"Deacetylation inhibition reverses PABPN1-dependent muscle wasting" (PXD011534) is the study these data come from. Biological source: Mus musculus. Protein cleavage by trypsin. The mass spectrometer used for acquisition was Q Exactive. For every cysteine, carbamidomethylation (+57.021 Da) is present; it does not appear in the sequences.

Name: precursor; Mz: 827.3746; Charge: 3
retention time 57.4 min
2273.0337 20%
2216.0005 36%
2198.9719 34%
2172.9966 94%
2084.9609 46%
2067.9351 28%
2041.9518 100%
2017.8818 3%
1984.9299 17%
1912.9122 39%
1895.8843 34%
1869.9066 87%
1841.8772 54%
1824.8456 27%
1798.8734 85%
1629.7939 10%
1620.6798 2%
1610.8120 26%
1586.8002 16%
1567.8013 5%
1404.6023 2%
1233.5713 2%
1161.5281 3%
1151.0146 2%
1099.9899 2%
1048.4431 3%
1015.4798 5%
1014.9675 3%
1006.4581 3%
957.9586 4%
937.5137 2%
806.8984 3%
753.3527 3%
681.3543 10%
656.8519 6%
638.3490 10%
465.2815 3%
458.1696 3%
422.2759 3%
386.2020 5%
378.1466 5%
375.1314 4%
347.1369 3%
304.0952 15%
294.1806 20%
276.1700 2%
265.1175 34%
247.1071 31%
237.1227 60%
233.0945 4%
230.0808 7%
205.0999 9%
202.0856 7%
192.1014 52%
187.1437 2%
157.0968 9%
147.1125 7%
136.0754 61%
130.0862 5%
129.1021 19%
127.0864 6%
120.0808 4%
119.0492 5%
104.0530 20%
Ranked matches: no confident match
Precursor neutral mass: 2479.102 Da